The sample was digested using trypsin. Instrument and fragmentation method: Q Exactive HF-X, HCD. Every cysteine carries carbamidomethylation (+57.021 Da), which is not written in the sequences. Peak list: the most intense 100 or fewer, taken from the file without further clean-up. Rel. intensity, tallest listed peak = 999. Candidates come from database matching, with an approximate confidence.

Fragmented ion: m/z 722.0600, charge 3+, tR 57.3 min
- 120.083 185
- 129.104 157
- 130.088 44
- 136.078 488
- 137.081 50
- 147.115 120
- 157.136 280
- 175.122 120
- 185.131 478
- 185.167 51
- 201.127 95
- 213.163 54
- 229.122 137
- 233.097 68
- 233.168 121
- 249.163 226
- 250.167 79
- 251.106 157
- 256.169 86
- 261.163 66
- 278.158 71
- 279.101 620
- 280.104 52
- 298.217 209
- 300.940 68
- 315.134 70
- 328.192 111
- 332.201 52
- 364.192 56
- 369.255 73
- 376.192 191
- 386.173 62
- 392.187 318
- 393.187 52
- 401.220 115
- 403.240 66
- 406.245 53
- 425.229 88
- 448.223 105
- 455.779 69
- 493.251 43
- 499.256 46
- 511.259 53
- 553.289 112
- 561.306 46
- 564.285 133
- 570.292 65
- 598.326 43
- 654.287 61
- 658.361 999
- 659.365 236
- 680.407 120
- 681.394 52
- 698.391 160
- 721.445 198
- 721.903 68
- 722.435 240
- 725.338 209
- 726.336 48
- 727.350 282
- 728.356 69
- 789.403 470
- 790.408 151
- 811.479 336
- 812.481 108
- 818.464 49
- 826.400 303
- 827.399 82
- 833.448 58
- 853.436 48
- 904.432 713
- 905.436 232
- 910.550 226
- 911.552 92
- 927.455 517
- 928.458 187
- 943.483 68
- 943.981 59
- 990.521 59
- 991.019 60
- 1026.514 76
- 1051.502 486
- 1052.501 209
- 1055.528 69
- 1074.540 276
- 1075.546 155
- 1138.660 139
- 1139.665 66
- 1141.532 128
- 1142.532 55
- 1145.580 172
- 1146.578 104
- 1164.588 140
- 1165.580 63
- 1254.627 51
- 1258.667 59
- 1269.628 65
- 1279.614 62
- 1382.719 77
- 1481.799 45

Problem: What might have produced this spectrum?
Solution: KIAAGADAIVLDVTTGDGAFMK
ID confidence: high, 99%
Alternatives: none close

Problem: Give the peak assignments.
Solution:
- 120.08: imm(F)
- 129.10: y1-H2O
- 130.09: y1-NH3
- 147.12: y1
- 278.16: y2
- 406.25: b9++
- 425.23: y3
- 455.78: b10++
- 553.29: y5
- 698.39: b8
- 725.34: y7
- 726.34: y7 isotope
- 811.48: b9
- 812.48: b9 isotope
- 826.40: y8
- 827.40: y8 isotope
- 853.44: y17-H2O++
- 910.55: b10
- 911.55: b10 isotope
- 1026.51: y10
- 1138.66: b12
- 1139.67: b12 isotope
- 1141.53: y11
- 1142.53: y11 isotope
- 1254.63: y12
Further peaks fit a co-eluting peptide: LALAFTVYYPER, 2+, precursor 721.90. Ions: y1 175.12, b2 185.13, b3 298.22, b4 369.26, y3 401.22, y4 564.29, y5 727.35, y8 1074.54, y9 1145.58, y10 1258.67